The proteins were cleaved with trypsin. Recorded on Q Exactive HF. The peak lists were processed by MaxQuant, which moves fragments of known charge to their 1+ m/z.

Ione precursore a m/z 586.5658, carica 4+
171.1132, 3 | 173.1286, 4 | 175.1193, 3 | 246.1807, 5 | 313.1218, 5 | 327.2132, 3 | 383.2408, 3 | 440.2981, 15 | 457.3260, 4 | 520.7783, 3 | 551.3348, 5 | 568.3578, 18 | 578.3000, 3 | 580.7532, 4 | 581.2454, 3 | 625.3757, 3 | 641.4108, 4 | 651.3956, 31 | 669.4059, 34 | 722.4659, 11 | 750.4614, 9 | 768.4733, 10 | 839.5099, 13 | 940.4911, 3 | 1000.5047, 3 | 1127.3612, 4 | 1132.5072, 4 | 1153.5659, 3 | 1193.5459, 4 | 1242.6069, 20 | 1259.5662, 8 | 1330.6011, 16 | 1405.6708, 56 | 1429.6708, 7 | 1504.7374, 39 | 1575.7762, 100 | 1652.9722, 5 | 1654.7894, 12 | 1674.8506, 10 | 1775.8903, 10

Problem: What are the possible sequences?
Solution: RLGIQTVAVYSDADRDSLHVK
Reliability: almost certain, 99%
Alternatives: none

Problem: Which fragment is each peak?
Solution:
internal-LG: 171.11
y2+: 246.18
b3+: 327.21
y3+: 383.24
b4+: 440.30
y9++: 520.78
b5+: 568.36
a6+: 641.41
b6-H2O+: 651.40
b6+: 669.41
b7-H2O+: 750.46
b7+: 768.47
b8+: 839.51
y18-NH3++: 1000.50
y11+: 1242.61
y12+: 1405.67
y13+: 1504.74
y14+: 1575.78
y15+: 1674.85
y16+: 1775.89

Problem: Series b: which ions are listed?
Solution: b3, b4, b5, b6, b7 and b8.

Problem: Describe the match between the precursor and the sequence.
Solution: We calculate m/z 586.5658, so the error is -0.1 ppm.

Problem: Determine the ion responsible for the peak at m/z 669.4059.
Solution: m/z 669.4059 represents b6+, namely the first 6 residues (RLGIQT), charge 1+.

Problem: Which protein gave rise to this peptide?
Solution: Methylcrotonoyl-CoA carboxylase subunit alpha, mitochondrial (MCCA, Q42523), residues 59 to 79; it is shared, with other genes numbering 2.